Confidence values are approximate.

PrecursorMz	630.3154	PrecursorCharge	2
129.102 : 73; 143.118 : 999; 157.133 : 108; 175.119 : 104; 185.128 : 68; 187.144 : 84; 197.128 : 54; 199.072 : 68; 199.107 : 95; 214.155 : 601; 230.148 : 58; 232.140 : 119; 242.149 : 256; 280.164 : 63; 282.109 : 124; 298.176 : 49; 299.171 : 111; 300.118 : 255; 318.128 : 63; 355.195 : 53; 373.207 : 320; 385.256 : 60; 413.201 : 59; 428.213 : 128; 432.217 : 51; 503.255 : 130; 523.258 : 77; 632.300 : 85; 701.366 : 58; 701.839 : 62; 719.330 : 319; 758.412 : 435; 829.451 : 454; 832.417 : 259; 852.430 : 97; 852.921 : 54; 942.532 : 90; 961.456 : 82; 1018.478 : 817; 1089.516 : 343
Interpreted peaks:
* 143.118 = a1
* 175.119 = y1
* 214.155 = a2
* 232.140 = y2
* 242.149 = b2
* 299.171 = b3
* 428.213 = b4
* 432.217 = y4
* 503.255 = y5
* 632.300 = y6
* 719.330 = y7
* 832.417 = y8
* 961.456 = y9
* 1018.478 = y10
* 1089.516 = y11
Suggested sequence: (+57.02)-LAGELSEAAEGR
Estimated confidence: 80%
Observed mass: 1258.616 Da

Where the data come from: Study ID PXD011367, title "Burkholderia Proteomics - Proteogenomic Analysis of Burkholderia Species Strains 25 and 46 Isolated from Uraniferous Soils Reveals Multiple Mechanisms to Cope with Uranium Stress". Organism(s): Burkholderia sp. H5.7(2011). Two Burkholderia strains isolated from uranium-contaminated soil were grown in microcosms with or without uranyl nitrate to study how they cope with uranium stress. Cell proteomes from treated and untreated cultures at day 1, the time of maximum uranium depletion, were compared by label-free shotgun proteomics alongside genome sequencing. Experimental condition: strain: SRS-46; genome: SAMN08567954; material: cells; treatment: uranyl nitrate; dose: 1000 µM uranium; time: 1 day; medium: 4 M medium with 0.04% yeast extract. Peptides were generated by digestion with trypsin. Measurements were performed with Q Exactive as the instrument.